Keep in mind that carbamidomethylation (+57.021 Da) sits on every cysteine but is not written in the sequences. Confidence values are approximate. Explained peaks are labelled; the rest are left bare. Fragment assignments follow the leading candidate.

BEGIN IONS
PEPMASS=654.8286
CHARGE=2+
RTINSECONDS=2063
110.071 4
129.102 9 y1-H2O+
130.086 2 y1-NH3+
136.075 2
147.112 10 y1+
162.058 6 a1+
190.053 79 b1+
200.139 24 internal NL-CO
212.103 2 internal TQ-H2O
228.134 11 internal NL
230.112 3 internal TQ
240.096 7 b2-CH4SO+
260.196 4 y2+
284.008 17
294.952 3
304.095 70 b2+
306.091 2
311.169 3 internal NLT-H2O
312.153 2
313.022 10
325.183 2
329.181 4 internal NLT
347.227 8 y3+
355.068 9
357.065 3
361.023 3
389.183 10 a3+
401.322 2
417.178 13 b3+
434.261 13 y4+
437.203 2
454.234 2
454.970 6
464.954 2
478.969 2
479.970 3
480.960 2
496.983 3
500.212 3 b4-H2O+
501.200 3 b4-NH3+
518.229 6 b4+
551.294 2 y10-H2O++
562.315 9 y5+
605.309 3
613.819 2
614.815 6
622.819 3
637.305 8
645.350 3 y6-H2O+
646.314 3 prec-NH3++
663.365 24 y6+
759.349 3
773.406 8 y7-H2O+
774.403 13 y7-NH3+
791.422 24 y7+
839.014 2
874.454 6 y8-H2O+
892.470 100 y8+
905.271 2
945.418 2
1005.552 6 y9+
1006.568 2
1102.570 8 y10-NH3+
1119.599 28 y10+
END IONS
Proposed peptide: (+42.01)-M(+15.99)NLTQTQSSLK
Estimated confidence: 0.99
Molecular formula: C53H93N15O21S; Theoretical neutral mass: 1307.6391 Da; Mass error: +2.7 ppm; Matched intensity: 82%; Bond coverage: 10 of 10; Source protein: PR domain zinc finger protein 1 (PRDM1, O75626); Residues: 219-229; Protein's organism: Homo sapiens; Measured neutral mass: 1307.643 Da; Stretches of unproven order: none

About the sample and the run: The sample comes from Homo sapiens. These are HCD spectra.